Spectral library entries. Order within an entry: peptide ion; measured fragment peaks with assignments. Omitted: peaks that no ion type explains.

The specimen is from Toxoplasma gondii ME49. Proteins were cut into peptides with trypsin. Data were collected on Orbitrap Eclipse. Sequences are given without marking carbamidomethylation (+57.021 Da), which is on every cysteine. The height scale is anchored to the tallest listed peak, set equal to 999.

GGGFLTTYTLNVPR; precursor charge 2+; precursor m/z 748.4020
> x:1064.574, ab:999, annotation:y9
> x:963.527, ab:609, annotation:y8
> x:862.479, ab:414, annotation:y7
> x:1177.658, ab:315, annotation:y10
> x:291.145, ab:273, annotation:a4
> x:699.416, ab:272, annotation:y6
> x:120.080, ab:248, annotation:imm. F
> x:272.172, ab:188, annotation:y2
> x:404.230, ab:156, annotation:a5
> x:319.141, ab:139, annotation:b4
> x:598.369, ab:98, annotation:y5
> x:485.284, ab:81, annotation:y4
> x:515.263, ab:54, annotation:b6-H2O
> x:1046.559, ab:47, annotation:y9-H2O
> x:175.119, ab:47, annotation:y1
> x:255.146, ab:45, annotation:y2-NH3
> x:432.226, ab:43, annotation:b5
> x:1159.646, ab:42, annotation:y10-H2O
> x:371.240, ab:38, annotation:y3
> x:533.274, ab:35, annotation:b6
> x:739.390, ab:35, annotation:p-H2O++
> x:215.139, ab:33, annotation:int. LT
> x:616.310, ab:30, annotation:b7-H2O
> x:172.072, ab:29, annotation:b3
> x:136.075, ab:27, annotation:imm. Y
> x:505.280, ab:25, annotation:a6
> x:945.510, ab:25, annotation:y8-H2O
Match confidence: 99%

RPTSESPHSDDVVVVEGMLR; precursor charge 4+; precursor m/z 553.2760
> x:654.797, ab:999, annotation:b12++
> x:476.266, ab:530, annotation:y4
> x:803.445, ab:244, annotation:y7
> x:175.119, ab:135, annotation:y1
> x:547.747, ab:127, annotation:b10++
> x:753.864, ab:115, annotation:b14++
> x:596.256, ab:94, annotation:b11-H2O++
> x:658.318, ab:81, annotation:b6
> x:446.718, ab:79, annotation:b8++
> x:645.791, ab:77, annotation:b12-H2O++
> x:490.235, ab:72, annotation:b9++
> x:893.443, ab:64, annotation:b8 iso1
> x:892.439, ab:64, annotation:b8
> x:571.289, ab:56, annotation:b5
Match confidence: 99%

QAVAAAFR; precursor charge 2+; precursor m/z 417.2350
> x:535.299, ab:999, annotation:y5
> x:634.367, ab:685, annotation:y6
> x:175.119, ab:615, annotation:y1
> x:120.080, ab:615, annotation:imm. F
> x:464.262, ab:541, annotation:y4
> x:182.092, ab:418, annotation:b2-H2O
> x:393.225, ab:269, annotation:y3
> x:408.229, ab:241, annotation:p-H2O++
> x:705.405, ab:204, annotation:y7
> x:143.118, ab:202, annotation:int. AV-CO
> x:282.145, ab:199, annotation:b3-NH3
> x:305.161, ab:156, annotation:y2-NH3
> x:158.092, ab:154, annotation:y1-NH3
> x:84.044, ab:152, annotation:imm. Q-NH3
> x:172.108, ab:151, annotation:a2
> x:101.071, ab:130, annotation:a1
> x:376.200, ab:109, annotation:y3-NH3
> x:214.118, ab:107, annotation:int. AAA
> x:171.112, ab:106, annotation:int. AV
> x:183.076, ab:103, annotation:b2-NH3
Match confidence: 99%

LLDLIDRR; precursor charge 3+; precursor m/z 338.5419
> x:86.096, ab:999, annotation:imm. L/I
> x:166.114, ab:366, annotation:y2++
> x:336.712, ab:281, annotation:y5++
> x:175.119, ab:277, annotation:y1
> x:201.124, ab:233, annotation:int. LD-CO
> x:199.181, ab:161, annotation:a2
> x:542.305, ab:132, annotation:y4-NH3
> x:394.225, ab:132, annotation:y6++
> x:429.221, ab:130, annotation:y3-NH3
> x:314.195, ab:105, annotation:y2-NH3
> x:229.119, ab:99, annotation:int. LD
> x:450.768, ab:97, annotation:y7++
> x:331.221, ab:71, annotation:y2
> x:112.087, ab:65, annotation:imm. R-NH3
> x:770.414, ab:55, annotation:y6-NH3
> x:655.389, ab:45, annotation:y5-NH3
> x:280.170, ab:40, annotation:y4++
> x:342.203, ab:40, annotation:b3
> x:158.092, ab:26, annotation:y1-NH3
> x:446.247, ab:25, annotation:y3
> x:541.321, ab:25, annotation:y4-H2O
> x:227.176, ab:24, annotation:b2
> x:428.237, ab:22, annotation:y3-H2O
> x:313.210, ab:21, annotation:y2-H2O
> x:385.221, ab:20, annotation:y6-H2O++
> x:559.331, ab:18, annotation:y4
Match confidence: 99%

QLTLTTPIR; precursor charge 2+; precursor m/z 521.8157
> x:801.484, ab:999, annotation:y7
> x:587.352, ab:655, annotation:y5
> x:512.812, ab:529, annotation:p-H2O++
> x:86.096, ab:366, annotation:imm. L/I
> x:700.436, ab:319, annotation:y6
> x:214.155, ab:258, annotation:a2
> x:486.304, ab:249, annotation:y4
> x:385.256, ab:174, annotation:y3
> x:197.128, ab:165, annotation:int. LT-H2O
> x:224.139, ab:140, annotation:b2-H2O
> x:242.150, ab:125, annotation:b2
> x:175.119, ab:114, annotation:y1
> x:326.172, ab:110, annotation:b3-NH3
> x:914.564, ab:83, annotation:y8
> x:368.230, ab:79, annotation:y3-NH3
> x:187.144, ab:75, annotation:int. LT-CO
> x:215.139, ab:68, annotation:int. LT
> x:325.187, ab:64, annotation:b3-H2O
> x:101.071, ab:60, annotation:a1
> x:84.044, ab:50, annotation:imm. Q-NH3
> x:225.123, ab:48, annotation:b2-NH3
> x:343.198, ab:42, annotation:b3
> x:783.472, ab:39, annotation:y7-H2O
Match confidence: 99%

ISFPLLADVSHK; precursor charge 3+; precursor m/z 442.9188
> x:769.420, ab:999, annotation:y7
> x:656.336, ab:796, annotation:y6
> x:183.149, ab:675, annotation:int. PL-CO
> x:211.144, ab:555, annotation:int. PL
> x:120.081, ab:509, annotation:imm. F
> x:490.283, ab:503, annotation:y9++
> x:207.113, ab:494, annotation:int. SF-CO
> x:979.555, ab:429, annotation:y9
> x:882.503, ab:417, annotation:y8
> x:585.299, ab:385, annotation:y5
> x:470.273, ab:289, annotation:y4
> x:371.204, ab:286, annotation:y3
> x:284.172, ab:271, annotation:y2
> x:324.229, ab:195, annotation:int. PLL
> x:173.128, ab:179, annotation:a2
> x:225.098, ab:169, annotation:int. SH
> x:110.071, ab:169, annotation:imm. H
> x:445.246, ab:139, annotation:b4
> x:201.123, ab:137, annotation:b2
> x:245.128, ab:137, annotation:int. FP
> x:266.161, ab:115, annotation:y2-H2O
> x:427.235, ab:113, annotation:b4-H2O
> x:332.161, ab:97, annotation:int. SFP
> x:330.182, ab:95, annotation:b3-H2O
> x:638.327, ab:93, annotation:y6-H2O
> x:751.410, ab:89, annotation:y7-H2O
> x:540.318, ab:84, annotation:b5-H2O
> x:217.134, ab:80, annotation:int. FP-CO
> x:358.214, ab:80, annotation:int. FPL
> x:510.296, ab:74, annotation:int. PLLAD
> x:147.113, ab:71, annotation:y1
> x:235.108, ab:69, annotation:int. SF
> x:314.150, ab:65, annotation:int. SFP-H2O
> x:563.818, ab:64, annotation:y10++
> x:961.547, ab:62, annotation:y9-H2O
> x:353.194, ab:61, annotation:y3-H2O
Match confidence: 99%